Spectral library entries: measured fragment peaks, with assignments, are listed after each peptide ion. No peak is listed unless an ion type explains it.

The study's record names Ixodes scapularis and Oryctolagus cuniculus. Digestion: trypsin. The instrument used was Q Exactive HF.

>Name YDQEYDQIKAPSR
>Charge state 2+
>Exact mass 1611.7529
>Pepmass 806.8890
idx	Product m/z	I(rel)	annotation
1	136.077	24	immonium Y
2	175.120	30	y1
3	244.094	12	int(DQ)
4	258.110	15	int(QE)
5	279.099	13	b2
6	359.206	100	y3
7	407.159	27	b3
8	430.243	93	y4
9	518.191	13	b4-H2O
10	519.180	12	b4-NH3
11	536.206	22	b4
12	539.291	11	y9^2+
13	558.338	66	y5
14	658.837	10	y11-H2O^2+
15	659.334	30	y11-NH3^2+
16	667.844	17	y11^2+
17	671.427	26	y6
18	799.486	42	y7
19	914.516	35	y8
20	1077.579	43	y9
21	1206.633	22	y10
22	1254.570	13	b10
Probability: 0.99

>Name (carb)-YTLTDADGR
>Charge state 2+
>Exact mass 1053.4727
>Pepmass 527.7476
idx	Product m/z	I(rel)	annotation
1	74.061	4	immonium T
2	86.097	50	immonium L/I
3	136.077	100	immonium Y
4	175.120	6	y1
5	179.083	93	a1
6	187.145	14	int(TL-CO)
7	197.130	6	int(TL-H2O)
8	207.078	57	b1
9	215.141	10	int(TL)
10	232.142	57	y2
11	280.131	7	a2
12	290.116	50	b2-H2O
13	308.126	35	b2
14	347.169	8	y3
15	403.199	12	b3-H2O
16	418.207	23	y4
17	533.235	24	y5
18	634.283	40	y6
19	747.368	12	y7
Probability: 0.90